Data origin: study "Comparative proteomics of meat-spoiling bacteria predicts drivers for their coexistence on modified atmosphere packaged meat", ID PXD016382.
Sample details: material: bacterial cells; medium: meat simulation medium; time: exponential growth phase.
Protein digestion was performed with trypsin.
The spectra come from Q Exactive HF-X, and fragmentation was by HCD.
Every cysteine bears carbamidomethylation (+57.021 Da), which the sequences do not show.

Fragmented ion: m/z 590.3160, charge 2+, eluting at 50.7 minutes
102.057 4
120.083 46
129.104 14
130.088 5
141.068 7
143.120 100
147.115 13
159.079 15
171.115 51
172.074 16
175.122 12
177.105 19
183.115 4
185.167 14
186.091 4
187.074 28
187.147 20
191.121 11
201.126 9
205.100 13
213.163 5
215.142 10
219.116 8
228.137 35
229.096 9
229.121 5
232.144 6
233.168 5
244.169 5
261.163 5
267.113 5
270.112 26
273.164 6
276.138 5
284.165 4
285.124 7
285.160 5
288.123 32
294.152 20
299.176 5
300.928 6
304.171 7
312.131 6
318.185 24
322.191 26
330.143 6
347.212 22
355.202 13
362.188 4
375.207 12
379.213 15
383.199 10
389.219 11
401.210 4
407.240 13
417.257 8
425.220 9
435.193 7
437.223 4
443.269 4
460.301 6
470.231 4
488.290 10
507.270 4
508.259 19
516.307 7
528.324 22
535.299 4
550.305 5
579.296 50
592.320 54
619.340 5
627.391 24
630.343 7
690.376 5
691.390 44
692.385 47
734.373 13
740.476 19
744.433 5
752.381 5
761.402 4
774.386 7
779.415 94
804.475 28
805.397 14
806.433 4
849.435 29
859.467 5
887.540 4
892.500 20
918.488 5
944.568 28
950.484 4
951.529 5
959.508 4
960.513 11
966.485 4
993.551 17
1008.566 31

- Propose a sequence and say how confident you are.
  GETLSLAEFGR (90%)

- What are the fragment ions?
  E immonium (102.06); F immonium (120.08); a2 (159.08); y1 (175.12); b2 (187.07); y2 (232.14); b3-18 (270.11); b3 (288.12); y3-17 (362.19); y3 (379.21); b4-18 (383.20); b4 (401.21); b5-18 (470.23); y4 (508.26); y5 (579.30); y6 (692.39); y7-18 (761.40); y7 (779.42); y8 (892.50); y9 (993.55)
Probably co-isolated: AVGFLVGQIM[Oxidation]K/2 at m/z 589.84, with y1 (147.12); b2 (171.12); b3 (228.14); y2 (294.15); b4 (375.21); y3 (407.24); b5 (488.29); y4 (535.30); y5 (592.32); y6 (691.39); y7 (804.48); y9 (1008.57)